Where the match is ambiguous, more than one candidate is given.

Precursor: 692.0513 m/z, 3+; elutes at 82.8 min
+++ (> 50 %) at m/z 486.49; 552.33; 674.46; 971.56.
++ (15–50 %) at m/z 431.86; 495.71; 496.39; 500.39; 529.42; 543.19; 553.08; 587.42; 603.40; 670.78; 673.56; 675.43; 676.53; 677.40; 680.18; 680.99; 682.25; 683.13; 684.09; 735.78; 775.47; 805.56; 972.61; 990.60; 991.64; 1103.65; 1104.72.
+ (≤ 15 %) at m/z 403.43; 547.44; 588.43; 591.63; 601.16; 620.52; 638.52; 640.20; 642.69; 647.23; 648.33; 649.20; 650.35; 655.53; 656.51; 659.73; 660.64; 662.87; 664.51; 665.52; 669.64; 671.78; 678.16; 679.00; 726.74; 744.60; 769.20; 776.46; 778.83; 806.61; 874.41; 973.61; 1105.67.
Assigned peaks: 971.56 y9 | 486.49 y9^2 | 552.33 b8^2 | 674.46 y6 | 1103.65 b8 | 972.61 y9 M+1 | 990.60 b7 | 587.42 y5 | 675.43 y6 M+1 | 775.47 y7 | 1104.72 b8 M+1 | 805.56 b5 | 500.39 y4 | 991.64 b7 M+1 | 529.42 b3 | 403.43 y3 or b5^2 | 588.43 y5 M+1 | 776.46 y7 M+1 | 601.16 b9^2 | 744.60 b12^2 | 806.61 b5 M+1
Best hit: (+229.16)-LADYLGQLPVTSSPVER
Match confidence: 99%
Chemical formula: C90[13C]4H153N22[15N]O29
Calculated mass: 2073.1309 Da
Explained intensity: 51%
Cleavages seen: 9 of 16
Measured neutral mass: 2073.132 Da

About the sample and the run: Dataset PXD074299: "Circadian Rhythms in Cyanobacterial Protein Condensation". Sample origin: Synechococcus elongatus PCC 7942 = FACHB-805. Pellet and supernatant proteins chloroform-methanol extracted, trypsin digested, TMT labelled and fractionated; nano C18 Reprosil column, 180 min ACN gradient, Orbitrap Fusion Lumos DDA top20 HCD. Proteolysis: trypsin. Acquisition details: instrument Orbitrap Fusion Lumos, fragmentation CID. MS2 resolution: low (0.5 m/z tolerance).